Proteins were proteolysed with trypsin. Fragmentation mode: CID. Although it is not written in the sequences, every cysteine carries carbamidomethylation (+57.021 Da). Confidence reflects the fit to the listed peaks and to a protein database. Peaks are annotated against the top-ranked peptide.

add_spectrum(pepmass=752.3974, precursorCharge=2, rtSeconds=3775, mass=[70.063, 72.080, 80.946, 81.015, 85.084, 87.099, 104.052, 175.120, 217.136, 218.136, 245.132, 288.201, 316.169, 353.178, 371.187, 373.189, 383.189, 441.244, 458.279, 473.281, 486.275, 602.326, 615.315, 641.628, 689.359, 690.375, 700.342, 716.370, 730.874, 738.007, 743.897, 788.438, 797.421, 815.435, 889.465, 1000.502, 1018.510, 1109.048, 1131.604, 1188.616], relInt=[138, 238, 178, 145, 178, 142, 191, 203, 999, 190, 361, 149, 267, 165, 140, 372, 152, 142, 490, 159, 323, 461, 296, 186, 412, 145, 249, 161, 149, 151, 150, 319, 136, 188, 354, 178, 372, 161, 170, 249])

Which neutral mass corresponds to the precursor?
1502.780 Da, obtained as 2 × (m/z − 1.00728).

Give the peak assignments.
72.08: Imm-V
104.05: Imm-M
175.12: y1
217.14: a2
245.13: b2
288.20: y2
316.17: b3
373.19: b4
458.28: a5
473.28: y4
486.28: b5
602.33: y5
615.32: b6
689.36: y6
716.37: b7
788.44: y7
797.42: b8-H2O
815.44: b8
889.47: y8
1000.50: y9-H2O
1018.51: y9
1131.60: y10
1188.62: y11

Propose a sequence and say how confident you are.
* MIAGLETVSEGQIR (0.99)